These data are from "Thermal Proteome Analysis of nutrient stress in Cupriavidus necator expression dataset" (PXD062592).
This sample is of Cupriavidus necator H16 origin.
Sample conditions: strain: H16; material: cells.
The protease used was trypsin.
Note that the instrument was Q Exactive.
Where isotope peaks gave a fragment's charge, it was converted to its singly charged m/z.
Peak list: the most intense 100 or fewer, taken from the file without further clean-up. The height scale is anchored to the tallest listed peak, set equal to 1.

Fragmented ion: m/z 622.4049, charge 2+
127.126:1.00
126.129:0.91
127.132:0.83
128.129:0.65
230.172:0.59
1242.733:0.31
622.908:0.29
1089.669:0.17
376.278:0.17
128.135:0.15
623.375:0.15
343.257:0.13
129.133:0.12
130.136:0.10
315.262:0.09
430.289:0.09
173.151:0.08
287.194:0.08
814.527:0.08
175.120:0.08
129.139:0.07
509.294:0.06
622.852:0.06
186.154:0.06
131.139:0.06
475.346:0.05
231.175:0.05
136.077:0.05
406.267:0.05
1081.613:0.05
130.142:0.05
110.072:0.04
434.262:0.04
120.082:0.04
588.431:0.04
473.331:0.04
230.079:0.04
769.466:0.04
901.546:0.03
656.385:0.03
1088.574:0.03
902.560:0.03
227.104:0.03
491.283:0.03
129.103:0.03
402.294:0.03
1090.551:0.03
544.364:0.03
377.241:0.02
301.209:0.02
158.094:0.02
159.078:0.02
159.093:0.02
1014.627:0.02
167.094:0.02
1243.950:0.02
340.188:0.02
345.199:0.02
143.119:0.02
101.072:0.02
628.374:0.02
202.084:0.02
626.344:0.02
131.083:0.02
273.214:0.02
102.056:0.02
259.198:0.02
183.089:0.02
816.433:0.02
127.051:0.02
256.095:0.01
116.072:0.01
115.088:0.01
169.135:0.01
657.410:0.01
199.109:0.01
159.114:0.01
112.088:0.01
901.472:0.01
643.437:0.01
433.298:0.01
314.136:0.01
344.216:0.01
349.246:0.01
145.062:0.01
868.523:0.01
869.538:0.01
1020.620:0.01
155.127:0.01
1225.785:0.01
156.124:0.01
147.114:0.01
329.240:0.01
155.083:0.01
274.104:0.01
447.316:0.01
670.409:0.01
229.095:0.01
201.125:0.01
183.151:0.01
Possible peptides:
  (tmt)-LSPELVK(tmt) (95%)
Chemical formula: C52[13C]8H104N10[15N]2O15 | Precursor error: -0.1 ppm | Explained intensity: 67% | Bonds covered: 5 of 6 | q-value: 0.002 | Protein match: ABC transporter substrate-binding protein (H16_A1399, Q0KBT6) | Precursor neutral mass: 1242.795 Da | Cleavage: one end was not made by the enzyme
Annotated peaks: 376.278 -> y1, 475.346 -> y2, 588.431 -> y3, 814.527 -> y5, 343.257 -> b1, 430.289 -> b2, 656.385 -> b4, 769.466 -> b5, 315.262 -> a1, 402.294 -> a2, 314.136 -> int(SPE), 340.188 -> int(PEL), 102.056 -> immonium E, 230.172 -> intact tag, 126.129 -> reporter ion, 127.126 -> reporter ion, 127.132 -> reporter ion, 128.129 -> reporter ion, 128.135 -> reporter ion, 129.133 -> reporter ion, 129.139 -> reporter ion, 130.136 -> reporter ion, 130.142 -> reporter ion, 131.139 -> reporter ion, 231.175 -> intact tag isotope